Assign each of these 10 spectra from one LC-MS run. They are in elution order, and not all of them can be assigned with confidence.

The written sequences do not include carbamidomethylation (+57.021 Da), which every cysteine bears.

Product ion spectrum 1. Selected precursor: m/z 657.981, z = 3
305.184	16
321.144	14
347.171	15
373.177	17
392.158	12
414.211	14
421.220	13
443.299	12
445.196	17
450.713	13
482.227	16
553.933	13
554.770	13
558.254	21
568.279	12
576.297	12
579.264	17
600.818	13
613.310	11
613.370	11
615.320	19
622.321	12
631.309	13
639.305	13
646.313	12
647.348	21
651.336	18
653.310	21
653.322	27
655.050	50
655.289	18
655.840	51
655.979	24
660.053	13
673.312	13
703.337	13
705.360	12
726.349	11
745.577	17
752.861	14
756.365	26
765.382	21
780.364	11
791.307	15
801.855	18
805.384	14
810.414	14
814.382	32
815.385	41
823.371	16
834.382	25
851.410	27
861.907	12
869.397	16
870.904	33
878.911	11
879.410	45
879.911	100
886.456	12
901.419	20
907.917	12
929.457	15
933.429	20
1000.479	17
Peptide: NVETNTPEHVSQTETSAK
Posterior probability: 90%
Molecular formula: C80H130N24O34 | Share of listed intensity explained: 26% | Order taken from the database: T4-N5, T6-P7, E8-V10, S11-T15, S16-K18
Annotated peaks:
| m/z | ion |
|---|---|
| 305.184 | y3 |
| 558.254 | b5 |
| 756.365 | b7 |
| 815.385 | y15^2 |
| 834.382 | b15^2 |
| 851.410 | y8 |
| 869.397 | b16-NH3^2 |
| 870.904 | y16-H2O^2 |
| 879.911 | y16^2 |
| 929.457 | y17^2 |

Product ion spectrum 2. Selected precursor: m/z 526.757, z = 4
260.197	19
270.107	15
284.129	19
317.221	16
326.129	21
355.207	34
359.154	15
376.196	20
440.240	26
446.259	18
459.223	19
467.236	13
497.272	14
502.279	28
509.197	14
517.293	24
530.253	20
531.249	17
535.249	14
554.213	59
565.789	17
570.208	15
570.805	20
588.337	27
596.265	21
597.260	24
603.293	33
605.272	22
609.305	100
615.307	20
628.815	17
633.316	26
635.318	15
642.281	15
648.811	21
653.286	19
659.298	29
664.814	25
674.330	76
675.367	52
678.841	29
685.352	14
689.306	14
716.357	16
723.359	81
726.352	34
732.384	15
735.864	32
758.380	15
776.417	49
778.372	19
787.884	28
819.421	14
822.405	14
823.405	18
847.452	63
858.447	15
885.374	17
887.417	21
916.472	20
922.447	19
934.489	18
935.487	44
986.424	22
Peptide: KSNEAEVESLREEYHQR
Posterior probability: 99%
Molecular formula: C87H138N28O33 | Share of listed intensity explained: 27% | Order taken from the database: K1-E4, L10-E13, H15-R17
Annotated peaks:
| m/z | ion |
|---|---|
| 440.240 | y3 |
| 459.223 | b4 |
| 530.253 | b5 |
| 565.789 | y8^2 |
| 603.293 | y4 |
| 609.305 | y9^2 |
| 642.281 | b6-NH3 |
| 659.298 | b6 |
| 664.814 | y10-H2O^2 |
| 723.359 | y11^2 |
| 758.380 | b7 |
| 787.884 | y12^2 |
| 823.405 | y13^2 |
| 887.417 | b8 |
Likely co-fragmented peptide: GHMNNVSSVM[+15.9949]FHAK/3 at m/z 525.58, with b3 326.129, y3 355.207, y4 502.279, b5 554.213, b6 653.286, y8 922.447

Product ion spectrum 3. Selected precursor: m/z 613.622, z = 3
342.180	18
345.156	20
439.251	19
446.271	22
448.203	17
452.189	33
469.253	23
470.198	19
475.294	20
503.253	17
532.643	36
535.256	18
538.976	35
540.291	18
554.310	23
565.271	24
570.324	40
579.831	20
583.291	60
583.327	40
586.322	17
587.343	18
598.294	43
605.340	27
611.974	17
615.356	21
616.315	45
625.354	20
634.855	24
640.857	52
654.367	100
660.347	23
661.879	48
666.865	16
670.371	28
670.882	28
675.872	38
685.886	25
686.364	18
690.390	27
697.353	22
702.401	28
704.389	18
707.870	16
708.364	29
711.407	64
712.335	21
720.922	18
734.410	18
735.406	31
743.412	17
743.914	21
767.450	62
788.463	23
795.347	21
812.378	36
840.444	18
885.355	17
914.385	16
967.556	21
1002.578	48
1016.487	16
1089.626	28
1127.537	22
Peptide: HASSSLESDIDVENHAK
Posterior probability: 99%
Molecular formula: C75H119N23O31 | Share of listed intensity explained: 18% | Order taken from the database: H1-S5, S8-D9, N14-K17
Annotated peaks:
| m/z | ion |
|---|---|
| 452.189 | b5-H2O |
| 469.253 | y4 |
| 470.198 | b5 |
| 565.271 | b6-H2O |
| 583.291 | b6 |
| 598.294 | y5 |
| 697.353 | y6 |
| 712.335 | b7 |
| 812.378 | y7 |
| 914.385 | b9 |
| 1127.537 | y10 |

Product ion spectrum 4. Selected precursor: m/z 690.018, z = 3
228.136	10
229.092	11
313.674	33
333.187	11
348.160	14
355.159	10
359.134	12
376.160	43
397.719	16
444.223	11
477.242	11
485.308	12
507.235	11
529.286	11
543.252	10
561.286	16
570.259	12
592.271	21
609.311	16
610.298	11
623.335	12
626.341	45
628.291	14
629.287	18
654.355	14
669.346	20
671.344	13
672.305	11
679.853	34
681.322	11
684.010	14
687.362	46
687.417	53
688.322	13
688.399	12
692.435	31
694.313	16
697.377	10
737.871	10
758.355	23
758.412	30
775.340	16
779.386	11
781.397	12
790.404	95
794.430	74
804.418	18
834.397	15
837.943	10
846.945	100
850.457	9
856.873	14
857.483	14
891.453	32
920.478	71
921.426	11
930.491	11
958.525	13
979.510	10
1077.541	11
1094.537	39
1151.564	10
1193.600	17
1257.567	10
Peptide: NNFISDRPATGTPAPWAPR
Posterior probability: 90%
Molecular formula: C92H138N28O27 | Share of listed intensity explained: 42% | Order taken from the database: S5-T12, W16-R19
Annotated peaks:
| m/z | ion |
|---|---|
| 229.092 | b2 |
| 313.674 | y5^2 |
| 359.134 | b3-NH3 |
| 376.160 | b3 |
| 397.719 | y7^2 |
| 529.286 | y4 |
| 609.311 | y5-NH3 |
| 626.341 | y5 |
| 684.010 | precursor-H2O^3 |
| 697.377 | y6 |
| 781.397 | y15-H2O^2 |
| 790.404 | y15^2 |
| 794.430 | y7 |
| 837.943 | y16-H2O^2 |
| 846.945 | y16^2 |
| 920.478 | y17^2 |
Likely co-fragmented peptide: VSDWSIVDSGSAR/2 at m/z 689.83, with y3 333.187, y5 477.242, y6 592.271, y8 804.418, y9 891.453

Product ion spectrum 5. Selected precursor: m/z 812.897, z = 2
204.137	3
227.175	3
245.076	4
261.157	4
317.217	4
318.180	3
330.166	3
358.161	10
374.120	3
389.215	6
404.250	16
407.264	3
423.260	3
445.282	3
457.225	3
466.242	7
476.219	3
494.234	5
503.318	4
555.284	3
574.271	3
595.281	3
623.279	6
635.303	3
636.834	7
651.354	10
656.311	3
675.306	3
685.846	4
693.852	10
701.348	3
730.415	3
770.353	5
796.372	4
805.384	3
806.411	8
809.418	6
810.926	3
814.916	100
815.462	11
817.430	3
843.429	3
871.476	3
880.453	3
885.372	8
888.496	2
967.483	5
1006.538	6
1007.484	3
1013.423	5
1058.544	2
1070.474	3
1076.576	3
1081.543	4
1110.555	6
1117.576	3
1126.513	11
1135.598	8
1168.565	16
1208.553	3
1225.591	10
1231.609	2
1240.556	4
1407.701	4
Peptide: DEIVSNSASAPMYLK
Posterior probability: 99%
Molecular formula: C70H113N17O25S | Share of listed intensity explained: 16% | Order taken from the database: D1-E2, S9-A10, P11-M12, Y13-K15
Annotated peaks:
| m/z | ion |
|---|---|
| 245.076 | b2 |
| 330.166 | a3 |
| 358.161 | b3 |
| 423.260 | y3 |
| 457.225 | b4 |
| 651.354 | y5 |
| 809.418 | y7 |
| 880.453 | y8 |
| 967.483 | y9 |
| 1081.543 | y10 |
| 1168.565 | y11 |

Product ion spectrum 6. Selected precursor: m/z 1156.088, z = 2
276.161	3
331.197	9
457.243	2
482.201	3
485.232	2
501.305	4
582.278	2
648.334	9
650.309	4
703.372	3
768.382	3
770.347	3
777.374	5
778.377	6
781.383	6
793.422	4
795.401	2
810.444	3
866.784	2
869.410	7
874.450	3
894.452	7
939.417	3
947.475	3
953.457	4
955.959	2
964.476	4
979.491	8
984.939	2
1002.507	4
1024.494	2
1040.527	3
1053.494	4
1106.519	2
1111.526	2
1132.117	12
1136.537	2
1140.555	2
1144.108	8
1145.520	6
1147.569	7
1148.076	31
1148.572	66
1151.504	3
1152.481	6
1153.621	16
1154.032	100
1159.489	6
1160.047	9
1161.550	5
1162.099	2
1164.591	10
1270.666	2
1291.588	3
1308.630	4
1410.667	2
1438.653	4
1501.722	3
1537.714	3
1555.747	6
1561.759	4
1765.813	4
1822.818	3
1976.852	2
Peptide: QGQGQVLVCAPSNVAVDQLAEK
Posterior probability: 60%
Annotated peaks:
| m/z | ion |
|---|---|
| 482.201 | b5-NH3 |
| 703.372 | y6 |
| 793.422 | b8-NH3 |
| 810.444 | b8 |
| 953.457 | b9-NH3 |
| 1024.494 | b10-NH3 |
| 1147.569 | precursor-NH3^2 |
| 1270.666 | y12 |
| 1501.722 | y14 |

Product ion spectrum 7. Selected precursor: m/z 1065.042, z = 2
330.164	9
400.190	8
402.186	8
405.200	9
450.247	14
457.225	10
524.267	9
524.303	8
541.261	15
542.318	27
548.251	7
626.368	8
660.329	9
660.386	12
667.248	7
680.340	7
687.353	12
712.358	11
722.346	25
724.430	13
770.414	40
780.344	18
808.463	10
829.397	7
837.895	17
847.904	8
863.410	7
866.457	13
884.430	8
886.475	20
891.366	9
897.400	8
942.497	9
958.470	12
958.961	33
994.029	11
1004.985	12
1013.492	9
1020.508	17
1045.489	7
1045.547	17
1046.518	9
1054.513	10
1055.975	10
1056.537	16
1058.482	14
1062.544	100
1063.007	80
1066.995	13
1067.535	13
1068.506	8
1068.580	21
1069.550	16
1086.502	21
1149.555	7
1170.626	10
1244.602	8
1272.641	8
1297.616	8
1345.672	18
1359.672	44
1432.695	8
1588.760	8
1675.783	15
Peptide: IVLESPMPSMGTPEPLFQR
Posterior probability: 90%
Molecular formula: C95H153N23O28S2 | Share of listed intensity explained: 28% | Order taken from the database: I1-V2, L3-E4, P6-M7, P8-T12, P13-E14, P15-L16, F17-R19
Annotated peaks:
| m/z | ion |
|---|---|
| 330.164 | int. LES |
| 450.247 | y3 |
| 524.303 | b5-H2O |
| 542.318 | b5 |
| 660.386 | y5 |
| 680.340 | y12^2 |
| 770.414 | b7 |
| 829.397 | y15-NH3^2 |
| 837.895 | y15^2 |
| 886.475 | y7 |
| 958.961 | y17^2 |
| 1056.537 | precursor-NH3^2 |
| 1067.535 | b10-H2O |
| 1244.602 | y11-H2O |
| 1359.672 | y12 |

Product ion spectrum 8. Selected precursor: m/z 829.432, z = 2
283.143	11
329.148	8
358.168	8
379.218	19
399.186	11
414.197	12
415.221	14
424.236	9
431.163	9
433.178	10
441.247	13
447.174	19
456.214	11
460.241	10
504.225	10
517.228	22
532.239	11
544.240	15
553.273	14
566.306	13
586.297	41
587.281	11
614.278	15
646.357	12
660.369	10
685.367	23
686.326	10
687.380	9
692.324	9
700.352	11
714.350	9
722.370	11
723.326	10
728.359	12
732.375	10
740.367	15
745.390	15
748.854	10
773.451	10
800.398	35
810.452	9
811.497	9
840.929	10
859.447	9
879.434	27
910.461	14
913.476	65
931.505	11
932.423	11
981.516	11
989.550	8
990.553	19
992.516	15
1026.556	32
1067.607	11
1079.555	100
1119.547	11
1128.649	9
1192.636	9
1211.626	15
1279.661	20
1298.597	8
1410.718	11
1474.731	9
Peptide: ALFDGQLLDVYFTR
Posterior probability: 90%
Molecular formula: C78H116N18O22 | Share of listed intensity explained: 25% | Order taken from the database: A1-D4, G5-Q6, Y11-R14
Annotated peaks:
| m/z | ion |
|---|---|
| 414.197 | int. DGQL |
| 586.297 | y4 |
| 685.367 | y5 |
| 728.359 | b7-NH3 |
| 745.390 | b7 |
| 800.398 | y6 |
| 913.476 | y7 |
| 1026.556 | y8 |
| 1211.626 | y10 |
Likely co-fragmented peptide: YSESISLFQYFFK/2 at m/z 829.91, with y3 441.247, y5 732.375, y6 879.434, y7 992.516, y8 1079.555, y9 1192.636

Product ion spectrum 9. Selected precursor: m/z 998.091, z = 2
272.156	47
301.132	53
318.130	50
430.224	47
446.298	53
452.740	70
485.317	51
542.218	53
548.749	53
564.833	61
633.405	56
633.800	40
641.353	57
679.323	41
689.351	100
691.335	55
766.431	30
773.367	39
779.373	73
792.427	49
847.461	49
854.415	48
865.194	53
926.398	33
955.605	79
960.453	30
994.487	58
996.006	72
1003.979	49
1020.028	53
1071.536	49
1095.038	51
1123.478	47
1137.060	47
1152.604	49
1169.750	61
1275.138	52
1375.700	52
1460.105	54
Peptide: GLLDLEGQLTPILVSLVSK
Posterior probability: 60%
Annotated peaks:
| m/z | ion |
|---|---|
| 446.298 | y4 |
| 641.353 | b6 |
| 955.605 | y9 |
| 1169.750 | y11 |

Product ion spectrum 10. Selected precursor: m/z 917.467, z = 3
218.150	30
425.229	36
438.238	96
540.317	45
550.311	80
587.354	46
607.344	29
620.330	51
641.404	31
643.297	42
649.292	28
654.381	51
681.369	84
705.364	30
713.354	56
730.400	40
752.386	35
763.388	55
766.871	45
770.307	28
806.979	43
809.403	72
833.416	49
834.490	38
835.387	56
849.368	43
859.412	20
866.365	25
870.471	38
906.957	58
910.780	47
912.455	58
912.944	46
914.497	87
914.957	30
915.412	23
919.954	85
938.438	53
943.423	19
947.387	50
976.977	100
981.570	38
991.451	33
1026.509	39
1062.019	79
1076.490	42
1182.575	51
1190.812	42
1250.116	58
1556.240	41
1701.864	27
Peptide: VPPPPVFVFVLDTCMIEEELGYAK
Posterior probability: 90%
Molecular formula: C129H196N26O36S2 | Share of listed intensity explained: 14% | Order taken from the database: V1-V6, F7-C14, M15-I16, E18-L20, G21-Y22, A23-K24
Annotated peaks:
| m/z | ion |
|---|---|
| 218.150 | y2 |
| 438.238 | y4 |
| 587.354 | b6 |
| 809.403 | y7 |
| 938.438 | y8 |
| 1182.575 | y10 |

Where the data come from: Source organism: Arabidopsis thaliana. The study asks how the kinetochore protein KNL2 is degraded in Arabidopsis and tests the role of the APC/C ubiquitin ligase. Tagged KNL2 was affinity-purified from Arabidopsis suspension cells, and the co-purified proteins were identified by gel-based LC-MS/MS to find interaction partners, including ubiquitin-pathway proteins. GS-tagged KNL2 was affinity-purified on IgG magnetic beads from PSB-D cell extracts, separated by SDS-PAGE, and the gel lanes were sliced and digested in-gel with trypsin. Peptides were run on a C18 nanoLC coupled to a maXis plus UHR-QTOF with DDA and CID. Experimental condition: extract: IgG bead affinity purification, in-gel tryptic digest. Digestion was done with trypsin. The mass spectrometer was maXis.